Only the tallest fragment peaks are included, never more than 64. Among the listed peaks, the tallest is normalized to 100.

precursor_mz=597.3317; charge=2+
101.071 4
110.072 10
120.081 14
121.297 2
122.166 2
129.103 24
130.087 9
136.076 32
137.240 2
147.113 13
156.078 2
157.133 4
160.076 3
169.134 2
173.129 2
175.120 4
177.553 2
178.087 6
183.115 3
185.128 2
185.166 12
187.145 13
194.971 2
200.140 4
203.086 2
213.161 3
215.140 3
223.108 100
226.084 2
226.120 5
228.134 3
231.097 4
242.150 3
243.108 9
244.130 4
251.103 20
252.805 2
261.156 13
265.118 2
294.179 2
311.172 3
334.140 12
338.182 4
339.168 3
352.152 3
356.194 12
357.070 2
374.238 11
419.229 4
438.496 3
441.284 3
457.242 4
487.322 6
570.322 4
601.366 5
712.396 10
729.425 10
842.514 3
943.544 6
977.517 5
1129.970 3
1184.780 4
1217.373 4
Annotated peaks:
m/z 147.113: y1
m/z 261.156: y2
m/z 374.238: y3
m/z 487.322: y4
m/z 601.366: y5
m/z 729.425: y6
m/z 842.514: y7
m/z 943.544: y8
m/z 251.103: b2
m/z 352.152: b3
m/z 129.103: y1-H2O
m/z 130.087: y1-NH3
m/z 244.130: y2-NH3
m/z 712.396: y6-NH3
m/z 334.140: b3-H2O
m/z 223.108: a2
m/z 187.145: internal TL-CO
m/z 200.140: internal NI-CO
m/z 215.140: internal TL
m/z 228.134: internal NI
m/z 242.150: internal LQ
m/z 243.108: internal QN
m/z 265.118: internal YT
m/z 356.194: internal LQN
m/z 457.242: internal TLQN
m/z 101.071: Imm-Q
m/z 136.076: Imm-Y
Peptide: SYTLQNILNK [near certain]
Mods: none
Mass error: +3.1 ppm
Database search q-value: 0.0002
Source protein: RRF2 family protein (TPE_0905, S6A3B0)
Protein positions: 138-147
Observed mass: 1192.649 Da
Residues whose order the peaks leave open: S1-Y2

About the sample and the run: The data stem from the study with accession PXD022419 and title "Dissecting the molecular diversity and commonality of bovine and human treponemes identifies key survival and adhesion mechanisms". Recorded for this sample: organism: Treponema pedis; material: cell pellet. enzyme=trypsin. The experiment used Q Exactive as its mass spectrometer.